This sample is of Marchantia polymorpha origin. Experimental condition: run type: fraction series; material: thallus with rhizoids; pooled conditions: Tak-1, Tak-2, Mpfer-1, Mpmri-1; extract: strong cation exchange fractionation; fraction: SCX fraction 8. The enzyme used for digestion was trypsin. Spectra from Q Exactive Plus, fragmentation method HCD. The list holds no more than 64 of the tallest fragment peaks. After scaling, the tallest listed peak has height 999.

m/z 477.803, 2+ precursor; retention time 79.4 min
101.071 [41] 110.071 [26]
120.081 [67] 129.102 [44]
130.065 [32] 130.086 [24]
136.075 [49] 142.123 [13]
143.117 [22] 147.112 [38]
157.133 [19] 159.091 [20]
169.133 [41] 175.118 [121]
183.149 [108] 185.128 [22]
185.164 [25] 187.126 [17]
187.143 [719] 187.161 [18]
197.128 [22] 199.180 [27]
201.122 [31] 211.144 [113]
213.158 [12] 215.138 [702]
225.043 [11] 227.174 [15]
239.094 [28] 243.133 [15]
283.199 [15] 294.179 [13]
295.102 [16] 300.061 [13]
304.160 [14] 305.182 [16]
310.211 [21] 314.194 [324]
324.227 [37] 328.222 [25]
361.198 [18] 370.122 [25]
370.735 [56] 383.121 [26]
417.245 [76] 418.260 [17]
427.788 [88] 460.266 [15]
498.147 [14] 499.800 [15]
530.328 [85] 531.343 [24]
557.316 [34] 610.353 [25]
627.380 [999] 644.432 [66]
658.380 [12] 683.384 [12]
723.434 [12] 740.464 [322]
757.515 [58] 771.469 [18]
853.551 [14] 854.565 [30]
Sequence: TLLPLIER
Reliability: near certain, 99%
Molecular formula: C44H79N11O12 | Calculated monoisotopic mass: 953.5910 Da | Intensity explained: 77% | Bond coverage: 7 of 7 | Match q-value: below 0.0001 | Observed mass: 953.591 Da | Order not fixed by the main ion series: none
Assigned peaks:
y1	175.12
LP-CO internal	183.15
a2	187.14
b2-H2O	197.13
LL-CO internal	199.18
LP internal	211.14
b2	215.14
LL internal	227.17
IE internal	243.13
y2	304.16
b3-H2O	310.21
y5++	314.19
LLP internal	324.23
b3	328.22
y6++	370.74
y3	417.25
y4	530.33
y5-NH3	610.35
y5	627.38
y6-NH3	723.43
y6	740.46
y7	853.55